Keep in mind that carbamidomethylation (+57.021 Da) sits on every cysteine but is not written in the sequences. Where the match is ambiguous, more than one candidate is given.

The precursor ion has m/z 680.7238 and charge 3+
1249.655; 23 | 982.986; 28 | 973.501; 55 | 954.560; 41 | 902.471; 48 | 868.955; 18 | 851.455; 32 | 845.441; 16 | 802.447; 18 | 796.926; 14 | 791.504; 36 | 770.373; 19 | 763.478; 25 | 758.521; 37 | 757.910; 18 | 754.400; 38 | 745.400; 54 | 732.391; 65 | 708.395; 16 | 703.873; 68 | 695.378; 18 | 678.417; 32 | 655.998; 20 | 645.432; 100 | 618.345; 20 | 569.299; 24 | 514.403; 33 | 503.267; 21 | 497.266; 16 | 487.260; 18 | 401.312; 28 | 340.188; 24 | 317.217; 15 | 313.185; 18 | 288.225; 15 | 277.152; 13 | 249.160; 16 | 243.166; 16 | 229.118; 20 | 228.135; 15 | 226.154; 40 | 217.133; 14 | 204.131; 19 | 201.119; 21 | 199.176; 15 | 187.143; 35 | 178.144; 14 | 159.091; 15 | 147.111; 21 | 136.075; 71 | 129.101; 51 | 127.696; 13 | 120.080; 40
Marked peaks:
- 147.11: y1
- 204.13: y2
- 317.22: y3
- 569.30: y5
- 845.44: y7
- 902.47: y8
- 973.50: y9
- 487.26: y9 2+
- 1249.66: y11
- 851.46: y15 2+
- 678.42: b6
- 791.50: b7
- 954.56: b8
- 129.10: y1-H2O
- 136.08: Imm-Y
Rank 1: LPKPELIYLAGLYHDIGK
Confidence: very strong
Bond coverage: 11 of 17
Precursor neutral mass: 2039.150 Da
Order not shown by the fragments: L1-K3, P4-L6, L12-Y13, H14-D15

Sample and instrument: The digesting enzyme was trypsin. Acquired on Orbitrap Exploris 480 with HCD.